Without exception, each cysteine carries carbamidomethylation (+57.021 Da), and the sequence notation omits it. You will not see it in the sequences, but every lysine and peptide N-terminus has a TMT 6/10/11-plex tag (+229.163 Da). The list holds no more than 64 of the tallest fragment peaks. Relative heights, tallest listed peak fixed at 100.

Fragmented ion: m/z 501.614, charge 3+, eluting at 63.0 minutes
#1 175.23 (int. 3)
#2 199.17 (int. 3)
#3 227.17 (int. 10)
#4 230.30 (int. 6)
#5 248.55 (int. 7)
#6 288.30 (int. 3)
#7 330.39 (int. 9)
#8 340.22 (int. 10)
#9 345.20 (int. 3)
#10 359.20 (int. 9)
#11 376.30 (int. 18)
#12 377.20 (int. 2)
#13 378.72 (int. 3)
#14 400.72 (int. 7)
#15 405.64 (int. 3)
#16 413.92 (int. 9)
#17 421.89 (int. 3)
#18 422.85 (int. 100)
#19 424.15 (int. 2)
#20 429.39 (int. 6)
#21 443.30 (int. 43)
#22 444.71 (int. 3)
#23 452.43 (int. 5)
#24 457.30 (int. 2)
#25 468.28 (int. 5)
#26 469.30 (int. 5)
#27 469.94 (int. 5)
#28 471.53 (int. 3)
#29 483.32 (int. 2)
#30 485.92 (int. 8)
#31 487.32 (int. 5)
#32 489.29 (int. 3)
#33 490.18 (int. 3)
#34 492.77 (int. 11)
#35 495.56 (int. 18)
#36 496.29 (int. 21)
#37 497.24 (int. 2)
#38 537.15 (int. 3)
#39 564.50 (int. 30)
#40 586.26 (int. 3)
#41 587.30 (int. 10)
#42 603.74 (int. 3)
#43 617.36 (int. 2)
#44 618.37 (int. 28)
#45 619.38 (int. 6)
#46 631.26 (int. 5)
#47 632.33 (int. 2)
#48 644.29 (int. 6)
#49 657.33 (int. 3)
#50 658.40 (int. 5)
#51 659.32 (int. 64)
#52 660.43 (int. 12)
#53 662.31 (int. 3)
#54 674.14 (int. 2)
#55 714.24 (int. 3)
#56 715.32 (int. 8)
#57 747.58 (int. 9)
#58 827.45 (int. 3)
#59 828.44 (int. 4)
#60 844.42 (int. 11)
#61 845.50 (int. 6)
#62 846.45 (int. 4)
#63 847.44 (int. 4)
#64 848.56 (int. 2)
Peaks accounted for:
376.30  y1 +K
618.37  y3 +LE
747.58  y4 +E
844.42  y5 +P
422.85  y5^2
359.20  b1 +E
496.29  b2 +H
659.32  b3 +Y
330.39  b3^2
378.72  b4^2 +P
443.30  b5^2 +E
564.50  b7^2 +LE
487.32  y2-H2O
413.92  y5-H2O^2
468.28  a2
377.20  y1 isotope
497.24  b2 isotope
619.38  y3 isotope
660.43  b3 isotope
845.50  y5 isotope
Plausible peptides:
1. EHYPELEK	confident
Elemental formula: C63[13C]8H109N13[15N]2O20; Calculated monoisotopic mass: 1501.8182 Da; Matched intensity: 65%; Cleavages seen: 6 of 7; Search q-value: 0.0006; Taxon: Paratrimastix pyriformis

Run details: The biological material was derived from Paratrimastix pyriformis. Conditions of this sample: material: cells; tmt channels: differential centrifugation subcellular fractions (LOPIT). Protease: trypsin. The mass spectrometer used was Orbitrap Fusion, with CID as the fragmentation method. MS2 resolution: low (0.5 m/z tolerance).